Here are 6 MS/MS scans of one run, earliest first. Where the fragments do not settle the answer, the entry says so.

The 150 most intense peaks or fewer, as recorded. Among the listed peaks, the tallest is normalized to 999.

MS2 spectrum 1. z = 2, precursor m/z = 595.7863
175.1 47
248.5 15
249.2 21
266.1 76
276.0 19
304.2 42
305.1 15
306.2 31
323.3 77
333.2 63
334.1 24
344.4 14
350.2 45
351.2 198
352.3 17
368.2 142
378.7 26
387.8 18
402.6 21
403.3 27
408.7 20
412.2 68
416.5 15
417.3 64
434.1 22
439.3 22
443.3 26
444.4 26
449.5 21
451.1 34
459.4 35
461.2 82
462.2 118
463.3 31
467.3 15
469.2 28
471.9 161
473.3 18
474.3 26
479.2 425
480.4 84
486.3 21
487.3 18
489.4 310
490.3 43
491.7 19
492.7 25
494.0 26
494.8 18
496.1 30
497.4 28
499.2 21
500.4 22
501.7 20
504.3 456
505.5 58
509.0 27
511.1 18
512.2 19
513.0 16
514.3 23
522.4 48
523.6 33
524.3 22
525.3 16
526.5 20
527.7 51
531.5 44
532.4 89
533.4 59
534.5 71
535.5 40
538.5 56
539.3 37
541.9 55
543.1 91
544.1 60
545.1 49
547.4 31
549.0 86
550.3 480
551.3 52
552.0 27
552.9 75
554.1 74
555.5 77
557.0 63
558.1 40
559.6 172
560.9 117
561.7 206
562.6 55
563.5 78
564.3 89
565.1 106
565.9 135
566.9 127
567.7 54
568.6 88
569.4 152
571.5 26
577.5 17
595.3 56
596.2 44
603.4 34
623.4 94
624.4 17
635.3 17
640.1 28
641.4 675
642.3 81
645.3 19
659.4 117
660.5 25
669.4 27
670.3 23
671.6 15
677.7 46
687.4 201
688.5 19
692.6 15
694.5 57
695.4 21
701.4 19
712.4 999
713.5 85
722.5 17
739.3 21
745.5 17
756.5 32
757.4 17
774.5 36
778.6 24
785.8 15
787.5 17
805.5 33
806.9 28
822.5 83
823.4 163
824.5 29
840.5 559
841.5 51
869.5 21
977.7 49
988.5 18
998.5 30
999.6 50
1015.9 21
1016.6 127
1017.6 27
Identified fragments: 304.2 [y2], 417.3 [y3], 504.3 [y4], 641.4 [y5], 712.4 [y6], 840.5 [y7], 489.4 [y8²⁺], 351.2 [b3], 479.2 [b4], 550.3 [b5], 687.4 [b6], 1016.6 [b9], 486.3 [y4-H2O], 623.4 [y5-H2O], 822.5 [y7-H2O], 823.4 [y7-NH3], 333.2 [b3-H2O], 461.2 [b4-H2O], 462.2 [b4-NH3], 532.4 [b5-H2O], 869.5 [b8-H2O], 998.5 [b9-H2O], 323.3 [a3], 352.3 [b3+i], 463.3 [b4-NH3+i], 505.5 [y4+i], 551.3 [b5+i], 642.3 [y5+i], 688.5 [b6+i], 713.5 [y6+i], 824.5 [y7-NH3+i], 841.5 [y7+i], 1017.6 [b9+i]
Candidate: (fo)-GQHQAHSLER
Confidence: 0.90
Calculated mass: 1189.5588 Da | Share of listed intensity explained: 53% | Observed mass: 1189.558 Da | Order not fixed by the main ion series: G1-Q2

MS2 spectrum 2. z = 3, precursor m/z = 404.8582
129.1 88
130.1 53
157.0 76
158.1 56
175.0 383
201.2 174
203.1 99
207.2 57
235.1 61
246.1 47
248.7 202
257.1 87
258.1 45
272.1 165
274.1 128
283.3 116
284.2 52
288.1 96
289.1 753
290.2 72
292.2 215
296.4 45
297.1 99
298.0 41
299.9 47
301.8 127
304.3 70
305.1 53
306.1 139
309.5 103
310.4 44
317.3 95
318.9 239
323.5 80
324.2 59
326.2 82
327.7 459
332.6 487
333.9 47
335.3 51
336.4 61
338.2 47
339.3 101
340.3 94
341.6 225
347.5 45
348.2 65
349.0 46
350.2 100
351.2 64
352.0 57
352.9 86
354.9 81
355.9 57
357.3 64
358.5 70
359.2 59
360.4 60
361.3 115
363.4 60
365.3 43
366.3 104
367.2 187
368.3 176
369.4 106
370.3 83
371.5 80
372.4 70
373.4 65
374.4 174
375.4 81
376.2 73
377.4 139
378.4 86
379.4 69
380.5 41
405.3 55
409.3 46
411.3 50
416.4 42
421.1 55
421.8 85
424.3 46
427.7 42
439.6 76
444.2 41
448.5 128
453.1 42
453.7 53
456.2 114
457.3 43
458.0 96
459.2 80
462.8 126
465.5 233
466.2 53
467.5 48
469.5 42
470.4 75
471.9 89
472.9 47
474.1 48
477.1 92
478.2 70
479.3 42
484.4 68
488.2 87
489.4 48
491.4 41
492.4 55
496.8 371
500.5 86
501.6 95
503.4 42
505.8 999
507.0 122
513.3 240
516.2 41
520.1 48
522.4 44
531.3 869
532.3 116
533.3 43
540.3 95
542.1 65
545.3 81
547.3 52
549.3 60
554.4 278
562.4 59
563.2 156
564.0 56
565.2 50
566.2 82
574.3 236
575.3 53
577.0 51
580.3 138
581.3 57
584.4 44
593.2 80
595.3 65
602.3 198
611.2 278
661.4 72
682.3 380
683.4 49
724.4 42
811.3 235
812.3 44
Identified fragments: 289.1 [y2], 531.3 [y4], 602.3 [y5], 301.8 [y5²⁺], 505.8 [y9²⁺], 203.1 [b2], 274.1 [b3], 611.2 [b6], 306.1 [b6²⁺], 682.3 [b7], 341.6 [b7²⁺], 811.3 [b8], 462.8 [b9²⁺], 272.1 [y2-NH3], 496.8 [y9-H2O²⁺], 332.6 [b7-H2O²⁺], 246.1 [a3], 175.0 [y1 or a2], 540.3 [b5 or y10-H2O²⁺], 532.3 [y4+i], 683.4 [b7+i], 812.3 [b8+i]
Candidate: (fo)-SSAHEAAELNR
Confidence: 0.60
Could also be: SS(fo)AHEAAELNR (confidence 0.20); S(fo)SAHEAAELNR (confidence 0.10)
Positional isomers that this scan does not fully resolve.
Protein match: Germ cell-specific gene 1-like protein (Gsg1l, D3ZK93) | Observed mass: 1211.553 Da

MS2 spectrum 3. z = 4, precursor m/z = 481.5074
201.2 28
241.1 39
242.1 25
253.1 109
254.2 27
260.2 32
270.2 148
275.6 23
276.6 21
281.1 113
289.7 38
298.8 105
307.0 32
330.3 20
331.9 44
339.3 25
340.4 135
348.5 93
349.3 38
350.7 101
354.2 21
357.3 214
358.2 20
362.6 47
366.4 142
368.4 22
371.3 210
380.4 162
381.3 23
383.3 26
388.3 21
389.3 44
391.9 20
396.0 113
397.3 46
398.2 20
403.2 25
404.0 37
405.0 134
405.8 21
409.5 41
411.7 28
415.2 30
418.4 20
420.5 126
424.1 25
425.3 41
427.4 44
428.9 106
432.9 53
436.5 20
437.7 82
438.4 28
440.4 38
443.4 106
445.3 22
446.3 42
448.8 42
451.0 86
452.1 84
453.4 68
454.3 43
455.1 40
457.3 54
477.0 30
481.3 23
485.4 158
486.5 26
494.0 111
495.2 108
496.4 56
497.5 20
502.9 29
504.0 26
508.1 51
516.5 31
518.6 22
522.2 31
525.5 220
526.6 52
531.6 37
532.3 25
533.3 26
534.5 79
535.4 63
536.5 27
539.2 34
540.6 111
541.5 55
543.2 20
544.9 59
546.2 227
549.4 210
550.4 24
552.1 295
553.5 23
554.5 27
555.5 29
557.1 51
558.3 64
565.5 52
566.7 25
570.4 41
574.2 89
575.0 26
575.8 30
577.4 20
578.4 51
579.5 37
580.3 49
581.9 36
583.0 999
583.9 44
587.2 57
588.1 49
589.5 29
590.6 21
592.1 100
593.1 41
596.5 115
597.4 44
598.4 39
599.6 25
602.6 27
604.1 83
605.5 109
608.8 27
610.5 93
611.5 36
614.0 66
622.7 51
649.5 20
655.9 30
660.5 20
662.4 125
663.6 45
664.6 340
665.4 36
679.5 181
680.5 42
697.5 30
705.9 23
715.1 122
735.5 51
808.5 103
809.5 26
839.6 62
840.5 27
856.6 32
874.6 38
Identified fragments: 260.2 [y2], 397.3 [y3], 610.5 [y5], 679.5 [y6], 340.4 [y6²⁺], 808.5 [y7], 405.0 [y7²⁺], 525.5 [y9²⁺], 583.0 [y10²⁺], 664.6 [y11²⁺], 443.4 [y11³⁺], 715.1 [y12²⁺], 270.2 [b2], 596.5 [b5], 298.8 [b5²⁺], 662.4 [y6-NH3], 253.1 [b2-NH3], 485.4 [b8-H2O²⁺], 380.4 [b6²⁺ or y3-NH3], 597.4 [b5+i], 611.5 [y5+i], 663.6 [y6-NH3+i], 680.5 [y6+i], 809.5 [y7+i]
Candidate: LRPQTYDLQES(-h2o)NVHLK
Confidence: 0.65
Could also be: LRPQTYDLQE(-h2o)SNVHLK (confidence 0.15); LRPQTYD(-h2o)LQESNVHLK (confidence 0.05)
Positional isomers that this scan does not fully resolve.
Protein match: Septin-8 (Septin8, B0BNF1) | Observed mass: 1922.000 Da

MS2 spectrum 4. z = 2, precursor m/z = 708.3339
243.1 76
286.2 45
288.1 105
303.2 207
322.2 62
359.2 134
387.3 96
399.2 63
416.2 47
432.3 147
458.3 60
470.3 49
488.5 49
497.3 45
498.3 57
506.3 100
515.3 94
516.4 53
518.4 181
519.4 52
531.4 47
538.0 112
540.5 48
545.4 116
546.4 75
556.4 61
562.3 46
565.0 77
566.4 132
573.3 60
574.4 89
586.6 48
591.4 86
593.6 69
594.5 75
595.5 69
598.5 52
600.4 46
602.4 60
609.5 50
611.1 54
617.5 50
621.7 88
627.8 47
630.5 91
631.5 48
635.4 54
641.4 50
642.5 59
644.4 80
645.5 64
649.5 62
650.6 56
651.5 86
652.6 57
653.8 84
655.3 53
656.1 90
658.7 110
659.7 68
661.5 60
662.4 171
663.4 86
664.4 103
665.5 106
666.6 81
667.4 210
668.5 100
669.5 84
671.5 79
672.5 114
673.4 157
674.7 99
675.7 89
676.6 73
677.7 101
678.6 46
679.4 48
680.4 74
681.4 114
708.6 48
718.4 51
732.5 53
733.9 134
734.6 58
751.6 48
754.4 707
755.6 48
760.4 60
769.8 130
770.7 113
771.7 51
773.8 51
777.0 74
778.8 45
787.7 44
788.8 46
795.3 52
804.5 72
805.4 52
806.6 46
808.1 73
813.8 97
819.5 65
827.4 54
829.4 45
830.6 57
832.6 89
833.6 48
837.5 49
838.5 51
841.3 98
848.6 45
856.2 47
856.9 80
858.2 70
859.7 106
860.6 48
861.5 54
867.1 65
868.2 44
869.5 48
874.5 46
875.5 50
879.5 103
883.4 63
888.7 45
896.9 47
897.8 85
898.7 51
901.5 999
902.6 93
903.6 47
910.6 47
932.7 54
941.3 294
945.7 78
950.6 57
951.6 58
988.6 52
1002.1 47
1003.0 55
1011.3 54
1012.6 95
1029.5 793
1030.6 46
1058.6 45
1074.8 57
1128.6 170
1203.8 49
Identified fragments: 322.2 [y2], 566.4 [y4], 667.4 [y5], 754.4 [y6], 901.5 [y7], 1029.5 [y8], 1128.6 [y9], 630.5 [y10²⁺], 288.1 [b3], 387.3 [b4], 515.3 [b5], 662.4 [b6], 1012.6 [y8-NH3], 497.3 [b5-H2O], 498.3 [b5-NH3], 644.4 [b6-H2O], 359.2 [a4], 663.4 [b6+i], 668.5 [y5+i], 902.6 [y7+i], 1030.6 [y8+i]
Candidate: VGMVQFSTS(fo)EFR
Confidence: 0.75
Could also be: VGMVQFST(fo)SEFR (confidence 0.10); none of these (confidence 0.15)
Positional isomers that this scan does not fully resolve.
Protein match: Glutamate receptor 2 (Gria2, P19491) | Observed mass: 1414.653 Da

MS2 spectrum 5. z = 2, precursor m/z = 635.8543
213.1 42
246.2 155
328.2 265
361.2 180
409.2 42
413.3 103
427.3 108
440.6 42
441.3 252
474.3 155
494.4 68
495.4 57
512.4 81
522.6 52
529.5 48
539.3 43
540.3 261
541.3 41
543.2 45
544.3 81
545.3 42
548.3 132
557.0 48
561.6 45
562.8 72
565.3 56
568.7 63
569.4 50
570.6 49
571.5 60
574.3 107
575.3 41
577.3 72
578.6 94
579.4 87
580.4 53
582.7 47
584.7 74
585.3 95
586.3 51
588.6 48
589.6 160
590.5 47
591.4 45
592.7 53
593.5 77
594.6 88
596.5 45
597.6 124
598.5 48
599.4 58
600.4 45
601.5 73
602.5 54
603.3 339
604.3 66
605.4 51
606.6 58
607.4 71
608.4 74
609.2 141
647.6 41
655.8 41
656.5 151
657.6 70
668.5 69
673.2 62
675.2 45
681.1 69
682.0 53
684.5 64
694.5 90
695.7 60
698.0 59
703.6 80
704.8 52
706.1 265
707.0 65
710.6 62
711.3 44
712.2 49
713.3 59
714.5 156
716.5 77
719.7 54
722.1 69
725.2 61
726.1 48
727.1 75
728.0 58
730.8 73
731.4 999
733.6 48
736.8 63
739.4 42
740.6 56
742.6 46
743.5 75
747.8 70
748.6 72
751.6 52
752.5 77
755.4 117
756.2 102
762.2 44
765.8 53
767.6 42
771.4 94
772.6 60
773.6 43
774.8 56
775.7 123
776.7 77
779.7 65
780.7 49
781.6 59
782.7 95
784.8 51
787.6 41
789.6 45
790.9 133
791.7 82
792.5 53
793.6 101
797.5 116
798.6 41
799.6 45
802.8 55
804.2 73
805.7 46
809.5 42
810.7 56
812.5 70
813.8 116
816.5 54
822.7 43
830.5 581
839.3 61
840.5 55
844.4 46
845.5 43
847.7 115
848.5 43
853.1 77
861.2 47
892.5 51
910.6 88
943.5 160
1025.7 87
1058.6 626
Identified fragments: 361.2 [y3], 474.3 [y4], 603.3 [y5], 731.4 [y6], 844.4 [y7], 943.5 [y8], 328.2 [b3], 427.3 [b4], 540.3 [b5], 668.5 [b6], 797.5 [b7], 910.6 [b8], 585.3 [y5-H2O], 892.5 [b8-H2O], 541.3 [b5+i], 604.3 [y5+i], 798.6 [b7+i]
Candidate: (fo)-NGKVIQEIVDK
Confidence: 0.60
Could also be: (fo)-NGKIVQEIVDK (confidence 0.10); NGK(fo)VIQEIVDK (confidence 0.10); none of these (confidence 0.20)
Observed mass: 1269.694 Da

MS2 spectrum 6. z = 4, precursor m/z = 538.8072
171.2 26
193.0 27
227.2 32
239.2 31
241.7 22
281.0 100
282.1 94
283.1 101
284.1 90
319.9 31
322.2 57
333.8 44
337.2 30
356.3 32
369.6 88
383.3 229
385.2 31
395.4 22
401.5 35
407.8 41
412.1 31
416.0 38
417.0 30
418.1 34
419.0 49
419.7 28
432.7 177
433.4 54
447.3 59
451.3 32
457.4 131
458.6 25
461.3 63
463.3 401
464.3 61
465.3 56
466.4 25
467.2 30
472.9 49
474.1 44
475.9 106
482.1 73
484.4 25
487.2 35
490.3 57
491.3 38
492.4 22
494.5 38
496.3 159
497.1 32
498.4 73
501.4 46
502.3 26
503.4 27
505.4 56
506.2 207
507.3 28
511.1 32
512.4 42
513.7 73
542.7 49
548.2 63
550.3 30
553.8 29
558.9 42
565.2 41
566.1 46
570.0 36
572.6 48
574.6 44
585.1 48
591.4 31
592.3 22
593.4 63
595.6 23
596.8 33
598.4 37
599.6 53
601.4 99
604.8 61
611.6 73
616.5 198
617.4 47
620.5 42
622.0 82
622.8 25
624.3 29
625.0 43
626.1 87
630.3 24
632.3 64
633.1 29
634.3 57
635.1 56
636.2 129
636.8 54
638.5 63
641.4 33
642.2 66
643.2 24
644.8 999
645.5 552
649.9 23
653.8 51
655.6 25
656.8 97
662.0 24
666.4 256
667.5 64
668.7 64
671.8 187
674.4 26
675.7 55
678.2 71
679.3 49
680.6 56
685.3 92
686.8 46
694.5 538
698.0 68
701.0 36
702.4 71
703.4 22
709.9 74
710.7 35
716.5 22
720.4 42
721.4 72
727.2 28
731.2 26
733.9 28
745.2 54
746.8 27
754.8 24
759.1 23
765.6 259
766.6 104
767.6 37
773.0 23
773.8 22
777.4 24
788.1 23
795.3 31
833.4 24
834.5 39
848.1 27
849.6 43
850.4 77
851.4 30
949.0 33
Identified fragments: 616.5 [y11²⁺], 644.8 [y12²⁺], 694.5 [y13²⁺], 463.3 [y13³⁺], 385.2 [b3], 666.4 [b6], 765.6 [b7], 383.3 [b7²⁺], 432.7 [b8²⁺], 457.4 [y4-H2O or y13-H2O³⁺], 685.3 [y6-H2O or y13-H2O²⁺], 667.5 [b6+i], 766.6 [b7+i]
Candidate: DRLPLAVVGSNTIIEVN(deam)GKR
Confidence: 0.55
Could also be: DRLPLAVVGSN(deam)TIIEVNGKR (confidence 0.35)
Positional isomers that this scan does not fully resolve.
Observed mass: 2151.200 Da

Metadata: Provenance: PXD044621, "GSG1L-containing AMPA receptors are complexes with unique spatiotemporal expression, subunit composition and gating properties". In terms of species, the sample is from Rattus norvegicus. The study characterises AMPA receptor complexes containing the auxiliary subunit GSG1L in rat brain. GSG1L-containing complexes were affinity purified from solubilized brain membranes of wild-type rats with three anti-GSG1L antibodies, with GSG1L knockout brain as negative control, and co-purified proteins were quantified by LC-MS/MS. Sample conditions: material: brain membranes; extract: affinity purified protein complexes, in-gel tryptic digest. The enzyme used for digestion was trypsin. Instrument = LTQ Orbitrap Elite. MS2 resolution: low (0.5 m/z tolerance).